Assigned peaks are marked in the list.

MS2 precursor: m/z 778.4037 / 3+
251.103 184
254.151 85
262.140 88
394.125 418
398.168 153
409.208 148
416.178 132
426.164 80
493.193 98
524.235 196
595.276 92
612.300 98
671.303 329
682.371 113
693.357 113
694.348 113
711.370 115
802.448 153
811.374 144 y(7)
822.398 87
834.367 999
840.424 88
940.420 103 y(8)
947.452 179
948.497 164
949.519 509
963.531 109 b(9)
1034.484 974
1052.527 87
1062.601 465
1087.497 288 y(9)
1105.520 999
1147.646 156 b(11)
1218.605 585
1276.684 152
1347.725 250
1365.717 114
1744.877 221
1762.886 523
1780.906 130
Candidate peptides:
* GVVHQLITDLAVFEFSNNAMK - 0.90
Modified residues: none
Formula: C105H165N27O31S
Mass error: +0.3 ppm
Bond coverage: 5 of 20
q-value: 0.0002
From protein: Succinyl-CoA:3-ketoacid coenzyme A transferase subunit B (scoB, P56007)
Protein positions: 162-182
Precursor neutral mass: 2332.189 Da

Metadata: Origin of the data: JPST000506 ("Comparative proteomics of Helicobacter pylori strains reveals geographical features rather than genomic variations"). Recorded for this sample: organism: Helicobacter pylori. The enzyme used for digestion was trypsin.